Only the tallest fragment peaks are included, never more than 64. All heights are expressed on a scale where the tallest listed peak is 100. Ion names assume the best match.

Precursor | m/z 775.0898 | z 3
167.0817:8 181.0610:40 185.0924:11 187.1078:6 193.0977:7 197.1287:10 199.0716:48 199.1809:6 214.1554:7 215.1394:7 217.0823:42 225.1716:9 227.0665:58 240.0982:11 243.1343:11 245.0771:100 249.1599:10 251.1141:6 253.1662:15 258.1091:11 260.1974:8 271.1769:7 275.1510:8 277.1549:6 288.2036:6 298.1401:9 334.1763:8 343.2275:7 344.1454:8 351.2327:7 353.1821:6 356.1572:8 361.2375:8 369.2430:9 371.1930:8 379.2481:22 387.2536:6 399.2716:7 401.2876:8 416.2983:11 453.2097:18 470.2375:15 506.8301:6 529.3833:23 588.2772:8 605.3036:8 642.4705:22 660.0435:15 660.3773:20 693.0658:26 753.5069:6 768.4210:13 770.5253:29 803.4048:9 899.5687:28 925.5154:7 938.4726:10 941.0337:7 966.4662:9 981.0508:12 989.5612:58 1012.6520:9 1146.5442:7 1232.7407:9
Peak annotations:
- 260.1974: y(2)+
- 416.2983: y(3)+
- 529.3833: y(4)+
- 642.4705: y(5)+
- 770.5253: y(6)+
- 899.5687: y(7)+
- 1012.6520: y(8)+
- 506.8301: y(8)++
- 1232.7407: y(10)+
- 941.0337: y(15)++
- 989.5612: y(16)++
- 660.0435: y(16)+++
- 693.0658: y(17)+++
- 245.0771: b(2)+
- 344.1454: b(3)+
- 1146.5442: b(10)+
- 399.2716: y(3)-NH3+
- 981.0508: y(16)-NH3++
- 227.0665: b(2)-H2O+
- 217.0823: a(2)+
- 768.4210: p-H2O+++
- 167.0817: PS-H2O internal
- 185.0924: PS internal
- 197.1287: VP internal
- 215.1394: LE-CO internal
- 240.0982: EQ-H2O internal
- 243.1343: LE internal
- 249.1599: YL-CO internal
- 258.1091: EQ internal
- 277.1549: YL internal
- 334.1763: YLG internal
- 353.1821: LEQ-H2O internal
- 371.1930: LEQ internal
- 470.2375: PSER internal
- 660.3773: y(16)+++ iso1
First choice: EDVPSERYLGYLEQLLRLK selected as M+2 (near certain)
PTMs: none
Chemical formula: C105H169N27O32
Theoretical neutral mass: 2320.2427 Da
Explained intensity: 66%
Observed mass: 2322.248 Da (M+2 peak)
Order not fixed by the main ion series: E1-D2, S5-L9, L18-K19

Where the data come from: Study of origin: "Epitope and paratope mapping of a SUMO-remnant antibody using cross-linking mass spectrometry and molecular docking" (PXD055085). Sample conditions: material: purified SUMO-remnant antibody; dose: 1 µg antibody; extract: LysC digest. Which fragmentation method? HCD.